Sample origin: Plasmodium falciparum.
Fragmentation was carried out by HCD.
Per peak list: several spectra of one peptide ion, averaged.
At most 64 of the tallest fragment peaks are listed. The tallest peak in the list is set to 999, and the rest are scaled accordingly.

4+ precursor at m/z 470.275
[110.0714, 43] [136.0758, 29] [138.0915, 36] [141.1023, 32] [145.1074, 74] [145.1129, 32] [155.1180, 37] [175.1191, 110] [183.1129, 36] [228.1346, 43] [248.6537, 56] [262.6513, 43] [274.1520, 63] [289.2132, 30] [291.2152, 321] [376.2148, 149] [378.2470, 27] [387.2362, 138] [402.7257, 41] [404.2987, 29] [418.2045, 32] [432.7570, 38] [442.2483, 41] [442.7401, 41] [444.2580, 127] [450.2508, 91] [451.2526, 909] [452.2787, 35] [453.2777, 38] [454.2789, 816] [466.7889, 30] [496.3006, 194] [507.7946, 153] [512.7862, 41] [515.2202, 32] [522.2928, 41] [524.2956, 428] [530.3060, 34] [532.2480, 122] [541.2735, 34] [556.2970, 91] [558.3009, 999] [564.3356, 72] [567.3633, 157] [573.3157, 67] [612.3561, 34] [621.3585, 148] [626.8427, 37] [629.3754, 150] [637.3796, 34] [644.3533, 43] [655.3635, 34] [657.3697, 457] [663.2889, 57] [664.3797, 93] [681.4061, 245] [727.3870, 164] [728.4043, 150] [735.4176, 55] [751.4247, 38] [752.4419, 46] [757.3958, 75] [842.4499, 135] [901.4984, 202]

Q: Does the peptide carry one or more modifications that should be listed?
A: Yes; an iTRAQ 4-plex tag on the N-terminus and an iTRAQ 4-plex tag on K10.

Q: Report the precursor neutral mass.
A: Take the m/z, subtract 1.00728, multiply what remains by 4, and you get 1877.071 Da.

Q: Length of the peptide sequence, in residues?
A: 13 residues.

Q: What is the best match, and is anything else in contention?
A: (itraq4)-ELHINLIPNK(itraq4)QDR (0.95)

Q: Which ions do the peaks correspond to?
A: 175.12 -> y1 | 418.20 -> y3 | 402.73 -> y5 2+ | 901.50 -> y6 | 451.25 -> y6 2+ | 507.79 -> y7 2+ | 564.34 -> y8 2+ | 621.36 -> y9 2+ | 274.15 -> b1 | 387.24 -> b2 | 524.30 -> b3 | 262.65 -> b3 2+ | 637.38 -> b4 | 751.42 -> b5 | 376.21 -> b5 2+ | 432.76 -> b6 2+ | 442.25 -> y6-H2O 2+ | 442.74 -> y6-NH3 2+ | 612.36 -> y9-H2O 2+ | 496.30 -> a3 | 727.39 -> PNK(itraq4)QD internal | 110.07 -> imm(H) | 145.11 -> tag ion